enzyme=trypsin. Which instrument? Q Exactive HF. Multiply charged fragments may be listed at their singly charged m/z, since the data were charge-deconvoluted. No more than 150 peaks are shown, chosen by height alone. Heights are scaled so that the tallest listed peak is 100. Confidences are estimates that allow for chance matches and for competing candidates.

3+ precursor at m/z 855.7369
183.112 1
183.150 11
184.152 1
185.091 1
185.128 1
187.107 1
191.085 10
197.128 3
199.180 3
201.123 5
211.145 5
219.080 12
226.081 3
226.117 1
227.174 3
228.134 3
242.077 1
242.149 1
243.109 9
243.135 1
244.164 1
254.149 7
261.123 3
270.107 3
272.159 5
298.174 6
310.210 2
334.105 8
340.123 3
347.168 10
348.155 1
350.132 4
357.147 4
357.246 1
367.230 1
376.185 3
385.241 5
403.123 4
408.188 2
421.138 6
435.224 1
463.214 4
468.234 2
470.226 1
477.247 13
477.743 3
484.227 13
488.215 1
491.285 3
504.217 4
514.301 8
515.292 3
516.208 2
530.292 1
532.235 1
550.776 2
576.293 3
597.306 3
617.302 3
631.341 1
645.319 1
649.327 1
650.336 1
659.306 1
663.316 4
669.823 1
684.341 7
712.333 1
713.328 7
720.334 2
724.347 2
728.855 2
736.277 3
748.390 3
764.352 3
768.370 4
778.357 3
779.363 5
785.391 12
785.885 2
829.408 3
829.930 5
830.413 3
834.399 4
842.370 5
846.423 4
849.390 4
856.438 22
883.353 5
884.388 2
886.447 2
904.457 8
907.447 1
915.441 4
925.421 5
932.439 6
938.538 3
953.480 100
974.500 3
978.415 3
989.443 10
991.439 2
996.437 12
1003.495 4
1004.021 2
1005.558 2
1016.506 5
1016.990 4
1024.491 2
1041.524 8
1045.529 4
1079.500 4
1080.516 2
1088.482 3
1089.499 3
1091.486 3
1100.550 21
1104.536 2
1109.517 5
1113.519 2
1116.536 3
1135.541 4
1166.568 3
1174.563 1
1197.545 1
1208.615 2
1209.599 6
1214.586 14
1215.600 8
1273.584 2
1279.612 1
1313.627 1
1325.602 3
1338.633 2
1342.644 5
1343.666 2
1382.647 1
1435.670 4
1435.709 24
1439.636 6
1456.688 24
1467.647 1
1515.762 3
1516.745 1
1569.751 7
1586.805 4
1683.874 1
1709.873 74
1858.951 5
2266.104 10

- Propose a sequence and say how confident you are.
  1) M(+15.99)ADSLSDFLINQNFPATSIHGDR 99%

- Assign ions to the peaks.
  183.112 -> internal SL-18, 191.085 -> a2, 199.180 -> internal LI-28, 201.123 -> internal SL, 219.080 -> b2, 227.174 -> internal LI, 228.134 -> internal IN, 243.109 -> internal NQ, 270.107 -> b3-64, 334.105 -> b3, 347.168 -> y3, 350.132 -> internal SDF, 376.185 -> internal DFL, 403.123 -> b4-18, 421.138 -> b4, 468.234 -> y9-18^2+, 470.226 -> b5-64, 477.247 -> y9^2+, 484.227 -> y4, 504.217 -> internal NQNF, 516.208 -> b5-18, 550.776 -> y10^2+, 597.306 -> y5, 663.316 -> y12-17^2+, 684.341 -> y6, 720.334 -> y13-17^2+, 728.855 -> y13^2+, 736.277 -> b7, 768.370 -> y7-17, 785.391 -> y7, 883.353 -> b8, 932.439 -> b9-64, 953.480 -> y9, 978.415 -> b9-18, 996.437 -> b9, 1016.506 -> y18^2+, 1091.486 -> b10-18, 1100.550 -> y10, 1109.517 -> b10, 1116.536 -> y20^2+, 1197.545 -> y11-17, 1209.599 -> y22^2+, 1214.586 -> y11, 1325.602 -> y12-17, 1342.644 -> y12, 1456.688 -> y13, 1569.751 -> y14